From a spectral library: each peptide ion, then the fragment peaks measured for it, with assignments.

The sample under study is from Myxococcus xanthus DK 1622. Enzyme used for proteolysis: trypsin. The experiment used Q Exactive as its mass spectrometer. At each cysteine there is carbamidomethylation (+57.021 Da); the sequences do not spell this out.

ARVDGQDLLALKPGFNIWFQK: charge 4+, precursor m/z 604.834
171.1127 14
173.1288 4
175.1198 14
185.1285 12 LA internal
187.1080 2
187.1444 5
199.1808 7 LL-CO internal
201.1232 9 DL-CO internal
211.1188 5 b2-NH3
215.1393 2
227.1750 4 LL internal
229.1178 6 DL internal
242.1505 8
242.1865 13 LK internal
251.1027 7
257.1612 2 y2-H2O
258.1451 5 y2-NH3
275.1713 5 y2
276.1345 4 FQ internal
290.1470 5
298.2131 4 LLA internal
300.1550 3
355.2347 4
363.1660 4 b7-NH3 2+
371.6778 8 b7 2+
416.1933 5 PGFN internal
422.2406 9 y3
428.2183 2 b8 2+
437.2141 7
442.2433 13 b4
499.2630 6 b5
516.2885 8
529.2765 5 PGFNI internal
565.2747 6
568.7956 5 y9 2+
581.3057 9
608.3182 15 y4
627.3206 9 b6
632.8442 8 y10 2+
670.3597 6
696.3140 4
697.3171 4
698.3297 4
724.9016 10 y12 2+
725.3010 3
725.4256 7
742.3467 100 b7
753.3349 16
759.4429 4
781.4528 8 y13 2+
812.4214 4
855.4301 33 b8
862.4290 5
882.3709 12
883.3758 14
928.5444 3
929.5468 5
968.5173 4 b9
981.4913 6
982.4520 8
1035.5463 5
1039.5475 8 b10
1119.5659 5 y9-NH3
1136.5892 50 y9
Conf.: very strong, 99%